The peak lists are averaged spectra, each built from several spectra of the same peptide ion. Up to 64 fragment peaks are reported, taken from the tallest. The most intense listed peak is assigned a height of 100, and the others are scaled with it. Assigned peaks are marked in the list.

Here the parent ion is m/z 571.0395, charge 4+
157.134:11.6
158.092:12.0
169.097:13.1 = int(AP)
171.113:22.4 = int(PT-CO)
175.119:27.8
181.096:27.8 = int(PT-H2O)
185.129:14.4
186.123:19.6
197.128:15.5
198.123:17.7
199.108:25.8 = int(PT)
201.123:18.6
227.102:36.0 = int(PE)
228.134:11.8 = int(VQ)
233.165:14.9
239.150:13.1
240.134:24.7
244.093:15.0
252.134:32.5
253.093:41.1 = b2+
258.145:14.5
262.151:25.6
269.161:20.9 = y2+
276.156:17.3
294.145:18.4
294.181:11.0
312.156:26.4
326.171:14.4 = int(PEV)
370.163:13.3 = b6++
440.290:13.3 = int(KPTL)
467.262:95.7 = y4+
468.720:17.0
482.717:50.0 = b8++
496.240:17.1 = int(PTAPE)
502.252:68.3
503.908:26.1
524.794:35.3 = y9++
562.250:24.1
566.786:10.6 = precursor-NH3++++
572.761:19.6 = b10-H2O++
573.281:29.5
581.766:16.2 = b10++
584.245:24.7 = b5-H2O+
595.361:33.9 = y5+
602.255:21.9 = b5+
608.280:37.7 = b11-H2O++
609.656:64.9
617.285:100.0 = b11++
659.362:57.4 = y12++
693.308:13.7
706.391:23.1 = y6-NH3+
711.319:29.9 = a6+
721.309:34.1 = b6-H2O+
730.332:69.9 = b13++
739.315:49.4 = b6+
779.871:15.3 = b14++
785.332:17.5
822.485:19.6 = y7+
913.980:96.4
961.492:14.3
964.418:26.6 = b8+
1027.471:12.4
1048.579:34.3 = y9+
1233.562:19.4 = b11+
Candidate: HDTFTHPQPTAPEVQKPTLH
Conf.: confident, 99%
Close rivals: nothing close
Mods: none
Matched intensity: 60%
Cleavages seen: 11 of 19
Protein match: UPF0149 protein YgfB (ygfB, P0A8C4)
Location: 173-192
Taxon: Escherichia coli
Order not shown by the fragments: H1-D2, T3-T5, P7-Q8, P9-T10, P12-E13, P17-T18, L19-H20

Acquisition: Sample: Escherichia coli. The peptide ions were fragmented by HCD.